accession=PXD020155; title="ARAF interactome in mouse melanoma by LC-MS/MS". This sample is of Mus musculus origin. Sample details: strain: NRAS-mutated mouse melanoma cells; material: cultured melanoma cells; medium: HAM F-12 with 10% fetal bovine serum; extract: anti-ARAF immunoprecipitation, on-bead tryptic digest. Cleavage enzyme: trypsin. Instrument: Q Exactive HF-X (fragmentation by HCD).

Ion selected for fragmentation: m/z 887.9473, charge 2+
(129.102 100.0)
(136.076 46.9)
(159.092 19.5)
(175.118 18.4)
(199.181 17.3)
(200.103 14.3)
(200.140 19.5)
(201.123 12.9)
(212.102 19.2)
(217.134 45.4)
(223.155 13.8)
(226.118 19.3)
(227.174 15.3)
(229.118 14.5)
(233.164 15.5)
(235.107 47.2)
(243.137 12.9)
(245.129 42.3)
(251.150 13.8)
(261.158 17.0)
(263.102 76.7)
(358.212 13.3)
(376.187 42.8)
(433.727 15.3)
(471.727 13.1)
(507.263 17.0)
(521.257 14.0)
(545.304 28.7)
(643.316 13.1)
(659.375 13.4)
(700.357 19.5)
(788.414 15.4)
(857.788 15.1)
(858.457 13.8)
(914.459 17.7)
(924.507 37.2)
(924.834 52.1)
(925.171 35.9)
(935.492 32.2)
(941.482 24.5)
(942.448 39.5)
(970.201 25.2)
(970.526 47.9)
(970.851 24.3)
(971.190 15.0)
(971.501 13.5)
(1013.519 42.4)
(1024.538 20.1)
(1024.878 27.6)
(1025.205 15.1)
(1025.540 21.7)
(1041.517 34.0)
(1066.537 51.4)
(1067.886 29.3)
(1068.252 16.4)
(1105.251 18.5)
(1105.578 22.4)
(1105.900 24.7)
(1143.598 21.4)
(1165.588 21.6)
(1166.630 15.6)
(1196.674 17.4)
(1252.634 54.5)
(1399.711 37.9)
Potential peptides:
1. DFLFSVMFEQVERK, 0.99
Formula: C82H123N19O23S | Precursor error: +2.3 ppm | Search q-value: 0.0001 | Organism: Mus musculus | Precursor neutral mass: 1773.880 Da
Interpreted peaks:
(129.102 100.0) [y1-H2O]
(136.076 46.9) [?]
(159.092 19.5) [?]
(175.118 18.4) [?]
(199.181 17.3) [?]
(200.103 14.3) [?]
(200.140 19.5) [?]
(201.123 12.9) [?]
(212.102 19.2) [?]
(217.134 45.4) [?]
(223.155 13.8) [?]
(226.118 19.3) [?]
(227.174 15.3) [?]
(229.118 14.5) [?]
(233.164 15.5) [?]
(235.107 47.2) [a2]
(243.137 12.9) [?]
(245.129 42.3) [?]
(251.150 13.8) [?]
(261.158 17.0) [?]
(263.102 76.7) [b2]
(358.212 13.3) [?]
(376.187 42.8) [b3]
(433.727 15.3) [?]
(471.727 13.1) [?]
(507.263 17.0) [?]
(521.257 14.0) [?]
(545.304 28.7) [?]
(643.316 13.1) [?]
(659.375 13.4) [y5]
(700.357 19.5) [y11(2+)]
(788.414 15.4) [y6]
(857.788 15.1) [?]
(858.457 13.8) [?]
(914.459 17.7) [?]
(924.507 37.2) [?]
(924.834 52.1) [?]
(925.171 35.9) [?]
(935.492 32.2) [y7]
(941.482 24.5) [?]
(942.448 39.5) [?]
(970.201 25.2) [?]
(970.526 47.9) [?]
(970.851 24.3) [?]
(971.190 15.0) [?]
(971.501 13.5) [?]
(1013.519 42.4) [?]
(1024.538 20.1) [?]
(1024.878 27.6) [?]
(1025.205 15.1) [?]
(1025.540 21.7) [?]
(1041.517 34.0) [?]
(1066.537 51.4) [y8]
(1067.886 29.3) [?]
(1068.252 16.4) [?]
(1105.251 18.5) [?]
(1105.578 22.4) [?]
(1105.900 24.7) [?]
(1143.598 21.4) [?]
(1165.588 21.6) [y9]
(1166.630 15.6) [?]
(1196.674 17.4) [?]
(1252.634 54.5) [y10]
(1399.711 37.9) [y11]